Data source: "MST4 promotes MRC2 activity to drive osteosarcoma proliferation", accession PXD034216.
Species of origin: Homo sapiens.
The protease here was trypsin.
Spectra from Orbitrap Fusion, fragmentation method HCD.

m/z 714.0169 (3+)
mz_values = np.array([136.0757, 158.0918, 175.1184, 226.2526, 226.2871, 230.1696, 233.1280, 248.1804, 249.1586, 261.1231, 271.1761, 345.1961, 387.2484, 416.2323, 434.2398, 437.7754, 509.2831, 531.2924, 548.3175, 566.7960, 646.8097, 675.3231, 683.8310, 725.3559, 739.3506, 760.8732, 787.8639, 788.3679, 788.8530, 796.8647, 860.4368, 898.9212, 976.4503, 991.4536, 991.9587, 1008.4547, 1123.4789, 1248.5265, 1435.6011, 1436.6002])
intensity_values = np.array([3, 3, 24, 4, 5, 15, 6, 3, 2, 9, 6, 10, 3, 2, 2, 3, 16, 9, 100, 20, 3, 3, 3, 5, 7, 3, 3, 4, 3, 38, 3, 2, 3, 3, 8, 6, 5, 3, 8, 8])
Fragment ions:
ion	m/z
Y immonium	136.0757
y1-NH3	158.0918
y1	175.1184
cleaved tag	230.1696
int. PY-CO	233.1280
int. PY	261.1231
y2-NH3	271.1761
b1	345.1961
b3^2	387.2484
b2	416.2323
y3-NH3	434.2398
b5^2	509.2831
y4-NH3	531.2924
y4	548.3175
b6^2	566.7960
b7^2	646.8097
b8^2	675.3231
b9^2	739.3506
b10-H2O^2	787.8639
b10-H2O^2 isotope	788.3679
b10^2	796.8647
y8	1008.4547
y9	1123.4789
Rank 1: [TMT6plex]-DAK[TMT6plex]EDDC[Carbamidomethyl]GQDPYIR - 0.99
PTMs: a TMT 6/10/11-plex tag on the N-terminus, a TMT 6/10/11-plex tag on K3 and carbamidomethylation on C7
Elemental formula: C84[13C]8H144N22[15N]2O32S
Precursor error: -0.9 ppm
Matched intensity: 82%
Cleavages seen: 10 of 13
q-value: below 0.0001
Protein: Uroporphyrinogen-III synthase (Mgu, P10746)
Residues: 8-21
Protein's organism: Homo sapiens
Neutral mass: 2139.029 Da
Stretches of unproven order: E4-D5, P11-I13